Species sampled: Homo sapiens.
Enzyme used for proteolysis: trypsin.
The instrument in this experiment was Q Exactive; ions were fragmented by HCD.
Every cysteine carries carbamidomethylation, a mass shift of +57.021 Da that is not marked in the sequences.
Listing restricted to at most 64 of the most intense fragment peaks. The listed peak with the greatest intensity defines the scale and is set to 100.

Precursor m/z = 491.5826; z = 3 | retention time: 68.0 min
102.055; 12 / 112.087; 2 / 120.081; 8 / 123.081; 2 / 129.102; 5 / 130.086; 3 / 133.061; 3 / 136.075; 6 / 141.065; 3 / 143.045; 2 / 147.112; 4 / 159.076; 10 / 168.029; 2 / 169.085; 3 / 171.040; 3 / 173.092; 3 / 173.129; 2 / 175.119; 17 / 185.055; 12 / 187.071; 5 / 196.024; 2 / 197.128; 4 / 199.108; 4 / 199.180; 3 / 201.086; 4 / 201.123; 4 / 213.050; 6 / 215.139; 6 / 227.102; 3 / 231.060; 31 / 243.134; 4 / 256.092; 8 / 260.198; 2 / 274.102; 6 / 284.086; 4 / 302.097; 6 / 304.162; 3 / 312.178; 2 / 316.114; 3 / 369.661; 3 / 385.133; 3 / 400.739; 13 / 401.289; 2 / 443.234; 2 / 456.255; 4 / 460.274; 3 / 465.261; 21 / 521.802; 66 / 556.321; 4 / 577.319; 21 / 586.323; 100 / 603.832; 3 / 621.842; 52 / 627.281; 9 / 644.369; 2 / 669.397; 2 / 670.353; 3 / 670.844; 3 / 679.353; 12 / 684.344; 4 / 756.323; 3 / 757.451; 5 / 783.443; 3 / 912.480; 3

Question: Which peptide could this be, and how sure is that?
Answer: DN[Deamidated]AELENLIRER
Reliability: very strong

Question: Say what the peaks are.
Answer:
102.055,imm. E
112.087,imm. R-NH3
159.076,int(N[Deamidated]A-CO)
173.092,int(AE-CO)
175.119,y1
187.071,int(N[Deamidated]A)
201.086,int(AE)
213.050,b2-H2O
215.139,int(EL-CO)
231.060,b2
243.134,int(EL)
274.102,a3
284.086,b3-H2O
302.097,b3
304.162,y2
316.114,int(N[Deamidated]AE)
400.739,y6++
443.234,y3-NH3
456.255,y7-H2O++
465.261,y7++
521.802,y8++
556.321,y4-NH3
577.319,y9-H2O++
586.323,y9++
621.842,y10++
669.397,y5-NH3
670.353,y11-H2O++
670.844,y11-NH3++
679.353,y11++
783.443,y6-NH3
912.480,y7-NH3

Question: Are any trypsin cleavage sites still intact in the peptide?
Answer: Missed cleavages: 1; C-terminal to R10.

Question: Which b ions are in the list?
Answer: b2 and b3.

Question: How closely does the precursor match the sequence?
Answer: Against the calculated m/z of 491.5828, the error is -0.5 ppm.

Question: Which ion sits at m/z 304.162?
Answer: m/z: 304.162 | Ion: y2 | Description: the last 2 residues (ER), charge 1+